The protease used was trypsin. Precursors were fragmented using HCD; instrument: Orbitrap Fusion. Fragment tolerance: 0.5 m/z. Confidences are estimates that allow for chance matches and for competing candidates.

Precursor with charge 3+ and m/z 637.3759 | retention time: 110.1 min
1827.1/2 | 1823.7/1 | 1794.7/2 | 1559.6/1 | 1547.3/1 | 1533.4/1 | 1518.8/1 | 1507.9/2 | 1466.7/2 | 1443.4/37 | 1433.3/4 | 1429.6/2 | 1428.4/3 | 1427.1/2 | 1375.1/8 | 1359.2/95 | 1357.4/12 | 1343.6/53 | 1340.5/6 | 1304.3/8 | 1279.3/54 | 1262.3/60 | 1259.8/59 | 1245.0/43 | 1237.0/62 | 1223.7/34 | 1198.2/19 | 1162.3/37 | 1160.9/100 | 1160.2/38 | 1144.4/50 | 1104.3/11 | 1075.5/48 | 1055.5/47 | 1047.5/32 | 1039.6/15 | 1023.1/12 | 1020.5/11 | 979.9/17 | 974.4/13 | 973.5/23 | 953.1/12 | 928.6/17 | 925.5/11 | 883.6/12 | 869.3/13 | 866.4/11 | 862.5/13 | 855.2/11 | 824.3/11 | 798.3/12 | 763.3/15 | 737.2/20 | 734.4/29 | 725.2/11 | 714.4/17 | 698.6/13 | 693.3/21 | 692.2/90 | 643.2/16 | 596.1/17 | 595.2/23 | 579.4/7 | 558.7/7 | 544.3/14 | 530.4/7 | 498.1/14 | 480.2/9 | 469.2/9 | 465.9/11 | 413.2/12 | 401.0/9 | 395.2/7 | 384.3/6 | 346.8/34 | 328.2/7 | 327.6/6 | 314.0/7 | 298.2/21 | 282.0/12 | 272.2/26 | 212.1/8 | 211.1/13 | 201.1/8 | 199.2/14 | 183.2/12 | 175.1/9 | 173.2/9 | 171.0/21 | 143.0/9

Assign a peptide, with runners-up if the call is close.
AVLQALEVLPLAPPPEPR [almost certain, 99%]

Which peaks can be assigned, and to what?
mz,ion
143.0,a2
171.0,b2
175.1,y1
201.1,y3^2
272.2,y2
298.2,y5^2
346.8,y6^2
395.2,b4-NH3
469.2,b9^2
480.2,y4-H2O
498.1,y4
544.3,y10^2
579.4,b6-NH3
595.2,y5
692.2,y6
693.3,y6 13C
714.4,y13^2
725.2,b7
763.3,y7
973.5,y9
974.4,y9 13C

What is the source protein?
ATPase family AAA domain-containing protein 2 (atad2.L, A0A8J1KZ22), residues 954 to 971; it is shared, with other genes numbering 3.

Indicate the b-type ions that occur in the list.
b2, b7 and b9.